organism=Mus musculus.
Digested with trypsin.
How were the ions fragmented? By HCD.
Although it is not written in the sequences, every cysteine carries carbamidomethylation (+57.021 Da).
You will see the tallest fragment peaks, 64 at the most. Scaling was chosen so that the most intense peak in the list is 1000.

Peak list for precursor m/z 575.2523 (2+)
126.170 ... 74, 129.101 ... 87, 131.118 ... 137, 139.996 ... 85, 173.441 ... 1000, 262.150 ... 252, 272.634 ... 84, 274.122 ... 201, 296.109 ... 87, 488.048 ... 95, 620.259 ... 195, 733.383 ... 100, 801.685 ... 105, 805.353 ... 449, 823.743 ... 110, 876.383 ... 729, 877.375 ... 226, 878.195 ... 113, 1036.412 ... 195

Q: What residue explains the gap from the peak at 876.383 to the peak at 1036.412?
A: gap=160.029; residue=cysteine (C) with carbamidomethylation; residue mass=160.031

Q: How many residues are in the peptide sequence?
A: Number of residues: 11.

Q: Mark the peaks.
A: 262.15 y2, 620.26 y6, 805.35 y8, 876.38 y9, 1036.41 y10, 274.12 b2

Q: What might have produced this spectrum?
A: ICAGQGEGDSR (prob. 99%)

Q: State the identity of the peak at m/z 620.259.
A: m/z 620.259, ion y6, the last 6 residues (GEGDSR), charge 1+.